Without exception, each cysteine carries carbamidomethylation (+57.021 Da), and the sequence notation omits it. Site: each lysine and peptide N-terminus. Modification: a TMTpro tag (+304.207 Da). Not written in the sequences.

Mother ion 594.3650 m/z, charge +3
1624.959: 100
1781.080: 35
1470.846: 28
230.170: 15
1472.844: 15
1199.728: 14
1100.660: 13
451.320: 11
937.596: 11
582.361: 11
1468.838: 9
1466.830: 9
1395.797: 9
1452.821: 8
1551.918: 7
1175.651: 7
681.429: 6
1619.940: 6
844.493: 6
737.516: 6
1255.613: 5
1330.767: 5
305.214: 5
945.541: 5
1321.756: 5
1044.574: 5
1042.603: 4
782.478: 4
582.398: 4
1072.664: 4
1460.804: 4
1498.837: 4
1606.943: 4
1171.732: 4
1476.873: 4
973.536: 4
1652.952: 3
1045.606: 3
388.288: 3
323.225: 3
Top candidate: KAEYVMK
Estimated confidence: 99%
PTMs: only the fixed ones | Elemental formula: C63[13C]21H140N12[15N]6O20S | Mass error: -0.4 ppm | Share of listed intensity explained: 34% | Cleavages seen: 6 of 6 | Protein: Glutathione S-transferase kappa 1 (GSTK1, A0A9F2WMG5) | Location: 14-20 | Precursor neutral mass: 1780.073 Da
Annotated peaks:
1624.959: 100 = ?
1781.080: 35 = precursor
1470.846: 28 = ?
230.170: 15 = ?
1472.844: 15 = ?
1199.728: 14 = b5
1100.660: 13 = b4
451.320: 11 = y1
937.596: 11 = b3
582.361: 11 = y2
1468.838: 9 = ?
1466.830: 9 = ?
1395.797: 9 = ?
1452.821: 8 = ?
1551.918: 7 = ?
1175.651: 7 = ?
681.429: 6 = y3
1619.940: 6 = ?
844.493: 6 = y4
737.516: 6 = b1
1255.613: 5 = ?
1330.767: 5 = b6
305.214: 5 = whole tag
945.541: 5 = ?
1321.756: 5 = ?
1044.574: 5 = y6
1042.603: 4 = ?
782.478: 4 = ?
582.398: 4 = ?
1072.664: 4 = a4
1460.804: 4 = ?
1498.837: 4 = ?
1606.943: 4 = ?
1171.732: 4 = a5
1476.873: 4 = ?
973.536: 4 = y5
1652.952: 3 = ?
1045.606: 3 = ?
388.288: 3 = ?
323.225: 3 = ?

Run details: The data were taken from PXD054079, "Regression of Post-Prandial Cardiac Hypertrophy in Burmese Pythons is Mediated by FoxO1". The sample analysed here came from Python bivittatus. Proteolytic enzyme: trypsin. Source instrument: Q Exactive HF-X. Multiply charged fragments may be listed at their singly charged m/z, since the data were charge-deconvoluted.